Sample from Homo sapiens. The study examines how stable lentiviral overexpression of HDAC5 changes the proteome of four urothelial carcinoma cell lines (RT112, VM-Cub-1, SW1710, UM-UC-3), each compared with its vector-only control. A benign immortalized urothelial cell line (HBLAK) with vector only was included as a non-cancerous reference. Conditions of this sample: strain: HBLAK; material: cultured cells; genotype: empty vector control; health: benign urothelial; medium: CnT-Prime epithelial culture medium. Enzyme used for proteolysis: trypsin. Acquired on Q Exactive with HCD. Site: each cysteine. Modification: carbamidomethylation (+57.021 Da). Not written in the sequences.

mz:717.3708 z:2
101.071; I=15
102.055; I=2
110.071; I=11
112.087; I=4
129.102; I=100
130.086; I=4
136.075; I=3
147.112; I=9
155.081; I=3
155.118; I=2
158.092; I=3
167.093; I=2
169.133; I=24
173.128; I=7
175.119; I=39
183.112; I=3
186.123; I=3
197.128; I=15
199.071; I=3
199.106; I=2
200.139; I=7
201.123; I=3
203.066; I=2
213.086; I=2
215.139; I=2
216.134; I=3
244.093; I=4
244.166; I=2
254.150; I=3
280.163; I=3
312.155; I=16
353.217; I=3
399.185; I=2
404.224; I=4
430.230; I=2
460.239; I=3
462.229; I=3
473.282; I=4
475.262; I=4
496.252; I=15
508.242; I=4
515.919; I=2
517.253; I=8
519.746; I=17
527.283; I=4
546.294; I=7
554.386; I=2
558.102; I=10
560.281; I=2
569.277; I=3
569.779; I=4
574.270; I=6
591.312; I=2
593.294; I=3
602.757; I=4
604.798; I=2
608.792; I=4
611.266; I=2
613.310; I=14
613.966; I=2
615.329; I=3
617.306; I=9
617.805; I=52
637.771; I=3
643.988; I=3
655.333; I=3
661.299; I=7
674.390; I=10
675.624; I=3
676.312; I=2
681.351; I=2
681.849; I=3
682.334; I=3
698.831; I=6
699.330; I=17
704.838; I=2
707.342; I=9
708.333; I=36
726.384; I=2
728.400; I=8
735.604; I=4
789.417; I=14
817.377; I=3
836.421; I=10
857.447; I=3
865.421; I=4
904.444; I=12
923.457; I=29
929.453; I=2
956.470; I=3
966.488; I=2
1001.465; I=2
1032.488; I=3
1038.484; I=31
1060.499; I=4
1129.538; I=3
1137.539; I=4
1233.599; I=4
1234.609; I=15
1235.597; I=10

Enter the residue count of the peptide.
The peptide has 13 residues.

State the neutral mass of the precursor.
From (m/z − 1.00728) × 2 we get 1432.727 Da.

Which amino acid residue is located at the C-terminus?
That is arginine (R).

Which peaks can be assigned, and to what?
112.087: R-NH3 immonium, 136.075: Y immonium, 158.092: y1-NH3+, 175.119: y1+, 183.112: b2-NH3+, 200.139: b2+, 280.163: b3-NH3+, 312.155: int(PVN[+0.9840]), 399.185: int(PVN[+0.9840]S), 430.230: int(VN[+0.9840]SK), 462.229: y8++, 496.252: y4+, 519.746: y9++, 527.283: int(PVN[+0.9840]SK), 560.281: y10-H2O++, 569.277: y10++, 569.779: y10++ isotope, 608.792: y11-H2O++, 617.805: y11++, 681.849: y12++, 708.333: y6+, 836.421: y7+, 923.457: y8+, 1038.484: y9+, 1137.539: y10+, 1234.609: y11+

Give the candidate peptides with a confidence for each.
AKPVN[+0.9840]SKPDSAYR
Probability: 99%

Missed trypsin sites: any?
Count: 0.

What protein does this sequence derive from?
Fatty acid CoA ligase Acsl3 (ACSL3, O95573), residues 57 to 69.

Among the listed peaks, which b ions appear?
b2.